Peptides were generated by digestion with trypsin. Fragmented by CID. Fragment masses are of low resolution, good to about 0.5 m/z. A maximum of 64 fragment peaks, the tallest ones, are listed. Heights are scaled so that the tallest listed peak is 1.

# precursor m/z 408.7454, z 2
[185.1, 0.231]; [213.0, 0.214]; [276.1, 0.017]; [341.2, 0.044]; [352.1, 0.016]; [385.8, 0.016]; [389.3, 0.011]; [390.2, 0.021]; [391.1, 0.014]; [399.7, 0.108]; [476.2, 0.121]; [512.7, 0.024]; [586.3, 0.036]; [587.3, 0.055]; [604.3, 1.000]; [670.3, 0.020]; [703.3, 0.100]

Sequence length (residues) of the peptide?
It has 7 residues.

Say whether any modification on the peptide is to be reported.
No.

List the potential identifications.
IVQSLEK [0.99]

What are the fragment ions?
y_2 +EK at 276.1, y_3 +L at 389.3, y_4 +S at 476.2, y_5 +Q at 604.3, y_6 +V at 703.3, b_2 +IV at 213.0, b_3 +Q at 341.2, b_6 +SLE at 670.3, y_5-H2O at 586.3, y_5-NH3 at 587.3, a_2 at 185.1, precursor-H2O(2+) at 399.7